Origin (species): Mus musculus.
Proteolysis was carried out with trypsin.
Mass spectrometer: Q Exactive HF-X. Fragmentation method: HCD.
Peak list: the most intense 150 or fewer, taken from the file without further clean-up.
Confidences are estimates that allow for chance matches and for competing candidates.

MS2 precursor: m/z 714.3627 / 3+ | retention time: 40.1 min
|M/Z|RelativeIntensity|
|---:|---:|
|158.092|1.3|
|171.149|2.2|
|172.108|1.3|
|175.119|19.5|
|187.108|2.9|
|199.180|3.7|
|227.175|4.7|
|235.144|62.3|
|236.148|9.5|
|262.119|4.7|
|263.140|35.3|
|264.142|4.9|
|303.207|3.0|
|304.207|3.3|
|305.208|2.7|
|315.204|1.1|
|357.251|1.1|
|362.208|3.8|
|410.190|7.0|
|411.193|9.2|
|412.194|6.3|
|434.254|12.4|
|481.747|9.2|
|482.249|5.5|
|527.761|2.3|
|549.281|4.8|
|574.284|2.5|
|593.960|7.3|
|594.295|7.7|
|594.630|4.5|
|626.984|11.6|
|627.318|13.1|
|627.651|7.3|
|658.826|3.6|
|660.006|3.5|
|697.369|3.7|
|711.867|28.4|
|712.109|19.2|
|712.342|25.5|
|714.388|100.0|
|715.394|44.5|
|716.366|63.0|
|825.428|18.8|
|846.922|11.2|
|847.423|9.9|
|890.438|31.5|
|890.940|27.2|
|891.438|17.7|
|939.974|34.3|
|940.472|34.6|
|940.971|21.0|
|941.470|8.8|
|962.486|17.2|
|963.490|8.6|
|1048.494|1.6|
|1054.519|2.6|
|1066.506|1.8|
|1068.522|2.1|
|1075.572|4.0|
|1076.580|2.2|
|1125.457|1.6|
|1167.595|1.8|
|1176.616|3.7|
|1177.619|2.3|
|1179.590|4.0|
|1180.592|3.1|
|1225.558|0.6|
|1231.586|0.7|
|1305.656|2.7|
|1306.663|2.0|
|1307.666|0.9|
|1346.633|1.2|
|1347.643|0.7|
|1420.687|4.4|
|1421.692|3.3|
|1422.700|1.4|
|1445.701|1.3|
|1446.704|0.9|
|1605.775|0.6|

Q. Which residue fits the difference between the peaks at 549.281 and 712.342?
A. A residue mass of 163.063, that of tyrosine (Y), matches the observed gap of 163.061.

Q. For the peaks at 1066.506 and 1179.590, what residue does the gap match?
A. Peak-to-peak difference 113.084; matches leucine or isoleucine (L/I), residue mass 113.084.

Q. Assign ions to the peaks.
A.
  175.119 y1+ +R
  434.254 y3+ +MK
  549.281 y4+ +D
  712.342 y5+ +Y
  825.428 y6+ +I
  962.486 y7+ +H
  481.747 y7++
  1075.572 y8+ +I
  1176.616 y9+ +T
  1305.656 y10+ +E
  1420.687 y11+ +D
  846.922 y14++ +GSK
  890.438 y15++ +S
  593.960 y15+++
  939.974 y16++ +V
  626.984 y16+++
  660.006 y17+++ +V
  263.140 b2+ +YV
  362.208 b3+ +V
  1066.506 b10+
  1179.590 b11+ +I
  658.826 b12++ +H
  158.092 y1-NH3+
  1048.494 b10-H2O+
  235.144 a2+
  187.108 internal VS
  236.148 a2+ isotope
  264.142 b2+ isotope
  482.249 y7++ isotope
  594.295 y15+++ isotope
  594.630 y15+++ 2nd isotope
  627.318 y16+++ isotope
  627.651 y16+++ 2nd isotope
  847.423 y14++ isotope
  890.940 y15++ isotope
  891.438 y15++ 2nd isotope
  940.472 y16++ isotope
  940.971 y16++ 2nd isotope
  941.470 y16++ 3rd isotope
  963.490 y7+ isotope
  1076.580 y8+ isotope
  1177.619 y9+ isotope
  1180.592 b11+ isotope
  1306.663 y10+ isotope
  1307.666 y10+ 2nd isotope
  1421.692 y11+ isotope
  1422.700 y11+ 2nd isotope

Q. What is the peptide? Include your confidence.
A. YVVSGSKDETIHIYDMKR, probability 99%